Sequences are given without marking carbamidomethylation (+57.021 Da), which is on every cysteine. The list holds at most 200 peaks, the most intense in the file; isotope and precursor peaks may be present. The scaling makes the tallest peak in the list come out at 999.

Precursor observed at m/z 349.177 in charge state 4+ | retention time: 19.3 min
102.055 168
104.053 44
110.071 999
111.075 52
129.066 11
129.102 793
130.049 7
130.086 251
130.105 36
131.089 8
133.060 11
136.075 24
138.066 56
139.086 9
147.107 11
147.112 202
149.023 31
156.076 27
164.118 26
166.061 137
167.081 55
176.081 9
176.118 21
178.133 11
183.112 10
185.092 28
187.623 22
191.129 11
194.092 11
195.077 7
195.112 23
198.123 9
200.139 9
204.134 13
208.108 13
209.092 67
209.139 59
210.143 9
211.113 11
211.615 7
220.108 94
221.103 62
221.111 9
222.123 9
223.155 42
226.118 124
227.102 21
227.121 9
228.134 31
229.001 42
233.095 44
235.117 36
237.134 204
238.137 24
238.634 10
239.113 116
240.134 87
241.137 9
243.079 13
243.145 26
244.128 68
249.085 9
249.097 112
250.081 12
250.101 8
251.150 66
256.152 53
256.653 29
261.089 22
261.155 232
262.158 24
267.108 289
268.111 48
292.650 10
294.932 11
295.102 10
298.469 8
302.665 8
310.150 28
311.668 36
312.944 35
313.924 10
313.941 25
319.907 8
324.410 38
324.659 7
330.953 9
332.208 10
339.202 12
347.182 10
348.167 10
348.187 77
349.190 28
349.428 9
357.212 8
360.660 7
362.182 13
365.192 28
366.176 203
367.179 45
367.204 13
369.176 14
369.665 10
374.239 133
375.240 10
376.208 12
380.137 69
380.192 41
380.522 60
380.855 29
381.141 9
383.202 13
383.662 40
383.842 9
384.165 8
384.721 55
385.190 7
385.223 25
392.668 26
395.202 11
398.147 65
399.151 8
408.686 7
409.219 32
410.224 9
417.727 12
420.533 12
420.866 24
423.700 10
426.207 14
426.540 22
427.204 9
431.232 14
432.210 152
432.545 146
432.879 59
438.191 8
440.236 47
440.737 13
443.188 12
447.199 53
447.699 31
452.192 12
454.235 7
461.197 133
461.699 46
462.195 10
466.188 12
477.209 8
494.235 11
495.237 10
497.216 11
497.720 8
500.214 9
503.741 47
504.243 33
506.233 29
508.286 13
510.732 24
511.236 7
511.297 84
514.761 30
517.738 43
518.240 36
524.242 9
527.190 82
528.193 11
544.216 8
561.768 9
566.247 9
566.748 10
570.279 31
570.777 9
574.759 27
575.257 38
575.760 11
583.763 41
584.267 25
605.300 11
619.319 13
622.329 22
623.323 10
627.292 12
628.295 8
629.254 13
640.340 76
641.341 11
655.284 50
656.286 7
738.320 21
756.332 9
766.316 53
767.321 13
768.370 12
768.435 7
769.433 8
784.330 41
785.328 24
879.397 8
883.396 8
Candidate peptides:
- VHEMEKEHLNK, confident
PTMs: none; Monoisotopic mass: 1392.6820 Da; Intensity explained: 66%; Organism: Homo sapiens; Precursor neutral mass: 1392.679 Da
Fragment assignments:
* 102.06 = immonium E
* 104.05 = immonium M
* 110.07 = immonium H
* 111.08 = immonium H isotope
* 129.10 = y1-H2O
* 130.09 = y1-NH3
* 130.11 = y1-H2O isotope
* 131.09 = y1-NH3 isotope
* 147.11 = y1
* 187.62 = y3 2+
* 200.14 = LN-CO internal
* 209.14 = a2
* 210.14 = a2 isotope
* 223.16 = HL-CO internal
* 228.13 = LN internal
* 233.10 = EM-CO internal
* 237.13 = b2
* 238.14 = b2 isotope
* 239.11 = HE-CO internal
* 243.08 = EM-H2O internal
* 243.15 = y2-H2O
* 244.13 = y2-NH3
* 249.10 = HE-H2O internal
* 250.10 = HE-H2O internal isotope
* 251.15 = HL internal
* 256.15 = y4 2+
* 256.65 = y4 2+ isotope
* 261.09 = EM internal
* 261.16 = y2
* 262.16 = y2 isotope
* 267.11 = HE internal
* 268.11 = HE internal isotope
* 311.67 = y5-H2O 2+
* 324.41 = y10 4+
* 324.66 = y10 4+ isotope
* 357.21 = y3-NH3
* 362.18 = EHL-H2O internal
* 365.19 = HLN internal
* 366.18 = b3
* 367.18 = b3 isotope
* 374.24 = y3
* 375.24 = y3 isotope
* 376.21 = y6-NH3 2+
* 380.14 = HEM-H2O internal
* 380.19 = EHL internal
* 384.72 = y6 2+
* 385.22 = y6 2+ isotope
* 395.20 = KEH internal
* 398.15 = HEM internal
* 399.15 = HEM internal isotope
* 432.21 = y10 3+
* 432.55 = y10 3+ isotope
* 432.88 = y10 3+ 2nd isotope
* 440.24 = y7-H2O 2+
* 440.74 = y7-H2O 2+ isotope
* 494.24 = EHLN internal
* 497.22 = b4
* 508.29 = KEHL internal
* 510.73 = b8 2+
* 511.24 = b8 2+ isotope
* 511.30 = y4
* 514.76 = y8 2+
* 524.24 = EKEH internal
* 527.19 = HEME internal
* 528.19 = HEME internal isotope
* 570.28 = y9-H2O 2+
* 570.78 = y9-H2O 2+ isotope
* 622.33 = y5-H2O
* 640.34 = y5
* 641.34 = y5 isotope
* 768.44 = y6
* 883.40 = b7

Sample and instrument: Taxon: Homo sapiens. Cell proteome digests analysed on a Q Exactive Plus, either as one unfractionated run or after strong cation exchange (SCX) peptide fractionation. The enzyme used for digestion was trypsin. How were the ions fragmented? By HCD.